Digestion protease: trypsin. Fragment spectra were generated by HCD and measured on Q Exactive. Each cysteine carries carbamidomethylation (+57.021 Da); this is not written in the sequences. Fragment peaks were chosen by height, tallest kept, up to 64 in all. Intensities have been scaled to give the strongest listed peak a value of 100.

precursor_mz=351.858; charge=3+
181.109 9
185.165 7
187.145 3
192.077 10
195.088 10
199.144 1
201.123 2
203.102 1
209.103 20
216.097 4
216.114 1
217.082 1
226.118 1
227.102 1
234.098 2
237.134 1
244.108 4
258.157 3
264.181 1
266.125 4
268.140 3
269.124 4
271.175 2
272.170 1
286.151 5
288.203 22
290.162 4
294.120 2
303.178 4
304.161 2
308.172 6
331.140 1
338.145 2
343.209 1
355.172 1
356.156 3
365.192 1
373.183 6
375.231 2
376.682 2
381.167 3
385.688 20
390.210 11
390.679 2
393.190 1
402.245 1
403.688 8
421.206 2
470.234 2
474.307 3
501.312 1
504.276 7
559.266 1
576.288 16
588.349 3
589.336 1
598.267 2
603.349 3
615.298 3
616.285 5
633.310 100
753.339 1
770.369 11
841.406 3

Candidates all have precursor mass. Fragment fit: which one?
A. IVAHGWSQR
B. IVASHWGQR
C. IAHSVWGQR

The answer is A, IVAHGWSQR. Matches (b and y ions) = 8 for A, 5 for B and 1 for C.

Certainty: confident, 99%
Peak assignments:
- y2, 303.18
- y3, 390.21
- y4, 576.29
- y5, 633.31
- y6, 770.37
- y6^2+, 385.69
- y7, 841.41
- y7^2+, 421.21
- y2-17, 286.15
- y3-17, 373.18
- y4-17, 559.27
- y5-18, 615.30
- y5-17, 616.29
- y6-17, 753.34
- y6-18^2+, 376.68
- a2, 185.17
- int(AH-28), 181.11
- int(HG), 195.09
- int(AH), 209.10
- int(SQ), 216.10
- int(GW-28), 216.11
- int(GW), 244.11
- int(AHG), 266.13
- int(VAH), 308.17
- int(GWS), 331.14
- int(VAHG), 365.19
- int(HGW), 381.17